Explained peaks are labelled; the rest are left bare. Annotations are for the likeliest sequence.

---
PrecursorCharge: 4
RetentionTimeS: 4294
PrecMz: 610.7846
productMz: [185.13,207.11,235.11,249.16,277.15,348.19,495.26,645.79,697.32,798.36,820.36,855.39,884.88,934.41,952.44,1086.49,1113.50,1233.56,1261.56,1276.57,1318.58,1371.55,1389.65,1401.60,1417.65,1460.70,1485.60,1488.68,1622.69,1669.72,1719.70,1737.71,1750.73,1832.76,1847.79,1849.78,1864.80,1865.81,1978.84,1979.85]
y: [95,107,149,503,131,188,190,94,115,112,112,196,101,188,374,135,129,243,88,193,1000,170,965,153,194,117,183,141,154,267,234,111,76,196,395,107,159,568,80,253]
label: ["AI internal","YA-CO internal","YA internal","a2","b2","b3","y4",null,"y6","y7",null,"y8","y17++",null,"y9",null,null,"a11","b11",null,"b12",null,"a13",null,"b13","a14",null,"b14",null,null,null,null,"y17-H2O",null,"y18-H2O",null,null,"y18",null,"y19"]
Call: LYAINPEAGFFGVAPGTSDFSNK and a calcium ion in place of two protons (+37.947 Da), position not fixed by the fragments 90%

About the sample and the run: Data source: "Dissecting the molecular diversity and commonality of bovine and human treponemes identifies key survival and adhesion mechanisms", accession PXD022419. Conditions of this sample: organism: Treponema phagedenis; material: cell pellet. Digestion was done with trypsin. Acquisition instrument: Q Exactive.